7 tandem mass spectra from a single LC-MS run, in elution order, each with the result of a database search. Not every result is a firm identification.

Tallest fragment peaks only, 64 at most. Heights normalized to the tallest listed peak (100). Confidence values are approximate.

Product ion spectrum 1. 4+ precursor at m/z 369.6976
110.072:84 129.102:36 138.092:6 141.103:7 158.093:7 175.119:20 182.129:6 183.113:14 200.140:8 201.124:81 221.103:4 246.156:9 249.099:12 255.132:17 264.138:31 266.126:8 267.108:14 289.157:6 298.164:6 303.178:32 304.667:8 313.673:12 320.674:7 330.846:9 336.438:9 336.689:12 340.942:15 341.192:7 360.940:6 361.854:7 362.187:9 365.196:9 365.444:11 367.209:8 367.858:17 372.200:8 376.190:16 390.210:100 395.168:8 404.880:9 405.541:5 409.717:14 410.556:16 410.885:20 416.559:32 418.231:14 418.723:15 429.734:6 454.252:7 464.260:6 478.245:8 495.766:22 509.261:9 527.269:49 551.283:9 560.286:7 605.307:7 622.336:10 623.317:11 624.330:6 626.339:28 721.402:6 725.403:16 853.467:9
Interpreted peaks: 175.119 [y1] | 246.156 [y2] | 303.178 [y3] | 390.210 [y4] | 527.269 [y5] | 264.138 [y5++] | 626.339 [y6] | 313.673 [y6++] | 725.403 [y7] | 853.467 [y8] | 495.766 [y9++] | 330.846 [y9+++] | 560.286 [y10++] | 624.330 [y11++] | 416.559 [y11+++] | 454.252 [y12+++] | 340.942 [y12++++] | 623.317 [b5] | 376.190 [b6++] | 410.885 [b11+++] | 158.093 [y1-NH3] | 372.200 [y4-H2O] | 509.261 [y5-H2O] | 255.132 [y5-H2O++] | 304.667 [y6-H2O++] | 418.231 [y8-H2O++] | 418.723 [y8-NH3++] | 551.283 [y10-H2O++] | 605.307 [b5-H2O] | 201.124 [a2] | 365.196 [precursor-H2O++++] | 365.444 [precursor-NH3++++] | 249.099 [internal EH-H2O] | 266.126 [internal HQ] | 267.108 [internal EH] | 395.168 [internal EHQ] | 464.260 [internal HQVV] | 110.072 [imm(H)] | 341.192 [y12++++ M+1]
Match: DLKEHQVVHSGAR (prob. 0.99)
Mass error: -1.9 ppm | Backbone bonds with an ion: 12 of 12 | Protein match: Zinc finger protein 408 (ZNF408, Q9H9D4) | Location: 423-435 | Precursor neutral mass: 1474.761 Da

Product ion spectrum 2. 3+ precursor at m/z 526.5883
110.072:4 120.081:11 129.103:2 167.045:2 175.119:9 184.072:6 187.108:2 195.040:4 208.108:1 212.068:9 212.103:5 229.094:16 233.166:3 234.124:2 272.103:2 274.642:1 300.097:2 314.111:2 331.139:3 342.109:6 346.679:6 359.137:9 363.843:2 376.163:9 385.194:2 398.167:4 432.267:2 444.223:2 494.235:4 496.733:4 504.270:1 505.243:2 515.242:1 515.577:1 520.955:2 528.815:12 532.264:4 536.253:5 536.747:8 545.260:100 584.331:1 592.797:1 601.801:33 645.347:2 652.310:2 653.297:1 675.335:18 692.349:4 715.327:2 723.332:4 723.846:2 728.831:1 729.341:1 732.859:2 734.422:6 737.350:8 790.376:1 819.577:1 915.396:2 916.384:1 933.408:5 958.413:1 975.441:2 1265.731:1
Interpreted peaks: 175.119 [y1] | 432.267 [y3] | 692.349 [y5] | 346.679 [y5++] | 496.733 [y8++] | 545.260 [y9++] | 601.801 [y10++] | 675.335 [y11++] | 229.094 [b2] | 376.163 [b3] | 975.441 [y8-NH3] | 536.253 [y9-H2O++] | 536.747 [y9-NH3++] | 592.797 [y10-H2O++] | 723.846 [y12-NH3++] | 212.068 [b2-NH3] | 359.137 [b3-NH3] | 212.103 [internal PN] | 398.167 [internal PNAD] | 120.081 [imm(F)]
Match: NNFLPNADMETRR (prob. 0.99)
Mass error: +0.9 ppm | Backbone bonds with an ion: 7 of 12 | Protein match: Ubiquitin carboxyl-terminal hydrolase 9X (USP9X, Q93008) | Location: 1133-1145 | Precursor neutral mass: 1576.743 Da

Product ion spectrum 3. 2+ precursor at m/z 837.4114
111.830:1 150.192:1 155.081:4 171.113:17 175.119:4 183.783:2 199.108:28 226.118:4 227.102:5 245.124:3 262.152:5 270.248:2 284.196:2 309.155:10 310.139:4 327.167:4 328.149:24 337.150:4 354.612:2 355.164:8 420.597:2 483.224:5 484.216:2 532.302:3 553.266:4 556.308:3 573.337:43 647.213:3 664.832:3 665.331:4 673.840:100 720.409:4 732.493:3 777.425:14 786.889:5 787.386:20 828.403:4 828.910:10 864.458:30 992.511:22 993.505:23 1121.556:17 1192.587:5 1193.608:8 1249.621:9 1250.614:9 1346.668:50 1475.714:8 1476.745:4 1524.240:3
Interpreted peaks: 175.119 [y1] | 262.152 [y2] | 573.337 [y5] | 720.409 [y6] | 777.425 [y7] | 864.458 [y8] | 992.511 [y9] | 1121.556 [y10] | 1192.587 [y11] | 1249.621 [y12] | 1346.668 [y13] | 673.840 [y13++] | 1475.714 [y14] | 786.889 [y15++] | 199.108 [b2] | 328.149 [b3] | 553.266 [b6] | 245.124 [y2-NH3] | 556.308 [y5-NH3] | 664.832 [y13-H2O++] | 665.331 [y13-NH3++] | 310.139 [b3-H2O] | 171.113 [a2] | 828.403 [precursor-H2O++] | 155.081 [internal PG] | 226.118 [internal PGA] | 227.102 [internal PE] | 355.164 [internal EPGA] | 483.224 [internal PGAQ[Deamidated]Q] | 1250.614 [y12 M+1]
Match: TPEPGAQ[Deamidated]QSGFPTLSR (prob. 0.55); TPEPGAQQ[Deamidated]SGFPTLSR (prob. 0.45)
Protein match: Zinc finger protein 408 (ZNF408, Q9H9D4) | Location: 322-337 | Precursor neutral mass: 1672.808 Da

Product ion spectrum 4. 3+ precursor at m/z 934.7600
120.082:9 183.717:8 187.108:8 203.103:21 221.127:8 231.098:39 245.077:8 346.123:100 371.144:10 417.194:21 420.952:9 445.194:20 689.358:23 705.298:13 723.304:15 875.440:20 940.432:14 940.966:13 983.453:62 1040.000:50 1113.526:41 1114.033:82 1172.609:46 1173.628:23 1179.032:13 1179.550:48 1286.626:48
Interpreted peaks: 689.358 [y5] | 875.440 [y6] | 1172.609 [y9] | 983.453 [y16++] | 1040.000 [y17++] | 1113.526 [y18++] | 1179.032 [y19++] | 231.098 [b2] | 346.123 [b3] | 445.194 [b4] | 723.304 [b6] | 705.298 [b6-H2O] | 203.103 [a2] | 245.077 [internal ED] | 120.082 [imm(F)] | 1114.033 [y18++ M+1]
Match: TEDVMFISDNESFNPSLWEEQRK via the M+1 peak (prob. 0.85)
Backbone bonds with an ion: 9 of 22 | Protein match: Erbin (ERBIN, Q96RT1) | Location: 433-455 | Precursor neutral mass: 2801.258 Da (M+1 peak)

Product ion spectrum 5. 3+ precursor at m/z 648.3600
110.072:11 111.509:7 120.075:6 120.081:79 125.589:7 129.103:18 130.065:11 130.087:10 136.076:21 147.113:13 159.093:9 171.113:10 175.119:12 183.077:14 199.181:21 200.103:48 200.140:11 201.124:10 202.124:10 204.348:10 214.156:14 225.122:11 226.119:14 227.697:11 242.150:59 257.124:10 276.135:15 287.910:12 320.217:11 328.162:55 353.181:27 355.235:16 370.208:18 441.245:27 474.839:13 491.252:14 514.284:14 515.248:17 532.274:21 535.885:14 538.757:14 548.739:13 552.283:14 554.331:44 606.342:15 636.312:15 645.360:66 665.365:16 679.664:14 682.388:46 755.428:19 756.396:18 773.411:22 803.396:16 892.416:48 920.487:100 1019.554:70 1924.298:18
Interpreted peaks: 147.113 [y1] | 532.274 [y4] | 645.360 [y5] | 773.411 [y6] | 920.487 [y7] | 1019.554 [y8] | 200.103 [b2] | 328.162 [b3] | 441.245 [b4] | 554.331 [b5] | 682.388 [b6] | 129.103 [y1-H2O] | 130.087 [y1-NH3] | 515.248 [y4-NH3] | 756.396 [y6-NH3] | 183.077 [b2-NH3] | 665.365 [b6-NH3] | 214.156 [internal QL-CO] | 242.150 [internal QL] | 257.124 [internal QQ] | 276.135 [internal FQ] | 355.235 [internal QLL] | 370.208 [internal QQL] | 120.081 [imm(F)]
Match: AQQLLQLQ[Deamidated]VFQLQQEK (prob. 0.70); AQQLLQLQVFQLQQEK via the M+1 peak (prob. 0.25)
Protein match: Leucine zipper putative tumor suppressor 2 (LZTS2, Q9BRK4) | Location: 386-401 | Precursor neutral mass: 1942.058 Da

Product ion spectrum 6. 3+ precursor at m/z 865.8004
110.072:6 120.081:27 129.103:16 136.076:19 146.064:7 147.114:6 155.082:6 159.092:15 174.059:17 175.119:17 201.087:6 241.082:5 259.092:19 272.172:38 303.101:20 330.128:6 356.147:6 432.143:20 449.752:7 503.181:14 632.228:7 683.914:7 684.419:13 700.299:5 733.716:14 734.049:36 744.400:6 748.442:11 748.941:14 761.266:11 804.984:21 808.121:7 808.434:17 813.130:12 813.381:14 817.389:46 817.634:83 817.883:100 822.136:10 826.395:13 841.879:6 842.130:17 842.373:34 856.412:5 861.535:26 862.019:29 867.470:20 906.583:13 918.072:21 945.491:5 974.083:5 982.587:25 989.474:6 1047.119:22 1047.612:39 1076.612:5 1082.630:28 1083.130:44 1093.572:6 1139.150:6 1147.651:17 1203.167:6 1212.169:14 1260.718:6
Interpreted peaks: 175.119 [y1] | 272.172 [y2] | 982.587 [y8] | 683.914 [y12++] | 748.442 [y13++] | 804.984 [y14++] | 861.535 [y15++] | 918.072 [y16++] | 1047.119 [y18++] | 1082.630 [y19++] | 808.121 [y21+++] | 174.059 [b1] | 303.101 [b2] | 432.143 [b3] | 503.181 [b4] | 632.228 [b5] | 761.266 [b6] | 974.083 [y17-NH3++] | 1203.167 [y21-NH3++] | 146.064 [a1] | 330.128 [internal EEA] | 748.941 [y13++ M+1] | 1047.612 [y18++ M+1] | 1083.130 [y19++ M+1]
Match: [Acetyl]-MEEAEELLLEGKKALQLAREPR (prob. 0.99)
Mass error: +2.1 ppm | Backbone bonds with an ion: 13 of 21 | Protein match: Zinc finger protein 408 (ZNF408, Q9H9D4) | Location: 1-22 | Precursor neutral mass: 2594.379 Da

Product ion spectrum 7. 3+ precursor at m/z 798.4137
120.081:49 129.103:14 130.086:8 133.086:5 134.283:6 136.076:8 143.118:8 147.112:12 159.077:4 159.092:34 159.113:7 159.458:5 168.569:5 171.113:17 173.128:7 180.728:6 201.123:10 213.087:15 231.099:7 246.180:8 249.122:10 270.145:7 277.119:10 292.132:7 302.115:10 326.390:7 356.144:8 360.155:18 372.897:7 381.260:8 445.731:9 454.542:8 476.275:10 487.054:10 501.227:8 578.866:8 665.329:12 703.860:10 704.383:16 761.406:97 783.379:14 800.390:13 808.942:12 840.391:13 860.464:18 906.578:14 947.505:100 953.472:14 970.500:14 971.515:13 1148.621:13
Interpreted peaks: 147.112 [y1] | 246.180 [y2] | 476.275 [y4] | 704.383 [y6] | 761.406 [y7] | 860.464 [y8] | 947.505 [y9] | 171.113 [b2] | 800.390 [b7] | 970.500 [b9] | 129.103 [y1-H2O] | 130.086 [y1-NH3] | 703.860 [y13-NH3++] | 783.379 [b7-NH3] | 840.391 [b8-NH3] | 953.472 [b9-NH3] | 143.118 [a2] | 159.077 [internal TG] | 173.128 [internal TV-CO] | 201.123 [internal TV] | 213.087 [internal ET-H2O] | 231.099 [internal ET] | 249.122 [internal FE-CO] | 277.119 [internal FE] | 302.115 [internal WD] | 120.081 [imm(F)] | 159.092 [imm(W)]
Match: VAWDLNTGIFETVSVGDLTEVK (prob. 0.90)
Mass error: +1.3 ppm | Backbone bonds with an ion: 10 of 21 | Protein match: DDB1- and CUL4-associated factor 15 (DCAF15, Q66K64) | Location: 519-540 | Precursor neutral mass: 2392.219 Da

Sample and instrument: The origin of the sample is Homo sapiens. Proteolytic enzyme: trypsin. Precursor fragmentation: HCD.